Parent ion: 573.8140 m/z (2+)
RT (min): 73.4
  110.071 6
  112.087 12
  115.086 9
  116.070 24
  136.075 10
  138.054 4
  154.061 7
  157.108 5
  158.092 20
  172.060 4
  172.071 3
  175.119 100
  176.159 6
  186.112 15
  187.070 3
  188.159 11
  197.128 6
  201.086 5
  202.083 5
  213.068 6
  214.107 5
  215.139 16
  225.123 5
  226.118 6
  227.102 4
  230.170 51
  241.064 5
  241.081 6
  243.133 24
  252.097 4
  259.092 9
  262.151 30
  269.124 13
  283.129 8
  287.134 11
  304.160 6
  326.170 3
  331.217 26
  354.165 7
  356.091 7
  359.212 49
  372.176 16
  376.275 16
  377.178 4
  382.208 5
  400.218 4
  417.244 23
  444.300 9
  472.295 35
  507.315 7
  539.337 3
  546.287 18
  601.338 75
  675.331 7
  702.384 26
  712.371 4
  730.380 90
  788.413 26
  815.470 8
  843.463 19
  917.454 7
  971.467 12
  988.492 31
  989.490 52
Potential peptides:
* [+229.1629]-ELEELER	45%
* [+229.1629]-EIEELER	25%
* [+229.1629]-EIEEIER	25%
I/L variants: identical fragment masses.
Annotated peaks, assuming the first: immonium R-NH3 (112.087); y1-H2O (157.108); y1-NH3 (158.092); y1 (175.119); internal-LE-CO (215.139); internal-LE-H2O (225.123); whole tag (230.170); internal-EE-H2O (241.081); internal-LE (243.133); internal-EE (259.092); y2-NH3 (287.134); y2 (304.160); a1 (331.217); internal-LEE-H2O (354.165); b1 (359.212); internal-LEE (372.176); y3-NH3 (400.218); y3 (417.244); a2 (444.300); b2 (472.295); y4 (546.287); b3 (601.338); y5 (675.331); a4 (702.384); b4-H2O (712.371); b4 (730.380); y6 (788.413); a5 (815.470); b5 (843.463)

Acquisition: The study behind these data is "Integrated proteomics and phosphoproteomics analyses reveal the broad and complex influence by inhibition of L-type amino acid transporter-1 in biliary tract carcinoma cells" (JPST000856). In terms of species, the sample is from Homo sapiens. Conditions of this sample: strain: KKU-213; material: biliary tract cancer cells; extract: whole proteome. Digestion: trypsin. The experiment used Q Exactive as its mass spectrometer.